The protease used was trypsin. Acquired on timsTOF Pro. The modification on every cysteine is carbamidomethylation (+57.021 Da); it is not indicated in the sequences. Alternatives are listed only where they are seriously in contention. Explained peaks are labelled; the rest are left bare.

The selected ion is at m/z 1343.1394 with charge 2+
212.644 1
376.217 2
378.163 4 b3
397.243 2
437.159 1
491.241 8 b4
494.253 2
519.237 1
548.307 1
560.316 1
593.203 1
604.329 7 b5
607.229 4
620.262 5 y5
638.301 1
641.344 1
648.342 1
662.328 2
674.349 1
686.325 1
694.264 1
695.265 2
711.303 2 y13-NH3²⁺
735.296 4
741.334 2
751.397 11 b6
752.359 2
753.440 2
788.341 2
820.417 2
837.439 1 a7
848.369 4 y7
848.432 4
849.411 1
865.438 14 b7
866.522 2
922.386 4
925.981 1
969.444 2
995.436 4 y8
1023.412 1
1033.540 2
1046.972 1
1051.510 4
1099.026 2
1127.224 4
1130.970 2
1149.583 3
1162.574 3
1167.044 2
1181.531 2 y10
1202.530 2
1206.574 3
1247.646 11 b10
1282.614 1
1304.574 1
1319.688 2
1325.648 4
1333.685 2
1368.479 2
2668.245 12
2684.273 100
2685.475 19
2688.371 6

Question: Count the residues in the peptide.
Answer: A total of 23 residues.

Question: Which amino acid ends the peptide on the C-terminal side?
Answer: Arginine, R.

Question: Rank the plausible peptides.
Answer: DVYILFNPWVAADSVFLDDSNER, probability 0.99

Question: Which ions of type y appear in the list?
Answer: y5, y7, y8 and y10.